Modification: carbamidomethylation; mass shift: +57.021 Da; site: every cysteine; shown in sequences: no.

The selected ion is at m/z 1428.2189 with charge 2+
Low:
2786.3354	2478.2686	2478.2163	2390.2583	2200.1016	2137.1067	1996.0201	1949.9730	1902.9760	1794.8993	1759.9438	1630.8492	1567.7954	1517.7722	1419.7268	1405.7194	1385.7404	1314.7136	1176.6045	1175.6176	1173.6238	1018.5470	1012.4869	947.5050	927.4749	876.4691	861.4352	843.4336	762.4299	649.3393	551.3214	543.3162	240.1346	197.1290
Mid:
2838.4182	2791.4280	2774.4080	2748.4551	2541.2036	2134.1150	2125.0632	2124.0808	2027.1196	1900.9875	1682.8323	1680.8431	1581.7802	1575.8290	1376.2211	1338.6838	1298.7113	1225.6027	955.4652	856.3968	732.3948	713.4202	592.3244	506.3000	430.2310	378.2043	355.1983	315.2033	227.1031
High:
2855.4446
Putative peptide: SAGFADAVHVGGGVIGWVNTVEPEKPVY
Estimated confidence: 90%
Other contenders: none close
Calculated monoisotopic mass: 2854.4290 Da; Intensity explained: 48%; Backbone bonds with an ion: 13 of 27; From protein: Adenylyltransferase/sulfurtransferase MoeZ (moeZ, A0ABY3Z0B4); Residues: 399-426; Species: Streptomyces rimosus; Observed mass: 2854.423 Da; Order taken from the database: S1-V8, G12-V14, G16-W17, T20-V21, P23-E24, P26-Y28
Fragment annotation:
PEK internal	355.20
y3	378.20
y4	506.30
PEKPV internal	551.32
y6	732.39
y7-H2O	843.43
b9	856.40
y7	861.44
a10	927.47
b10	955.47
b11	1012.49
b14	1225.60
b15	1338.68
precursor-NH3^2	1419.73
y13	1517.77
b17	1581.78
y14	1630.85
b18	1680.84
b19	1794.90
y18	1900.99
b22	2124.08
y20	2137.11
b25	2478.22
precursor	2855.44

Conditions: Organism(s): Streptomyces rimosus subsp. rimosus. Proteolytic enzyme: trypsin. For these measurements the instrument was Q Exactive HF. Fragment peaks have been charge-reduced to 1+ wherever their charge could be determined.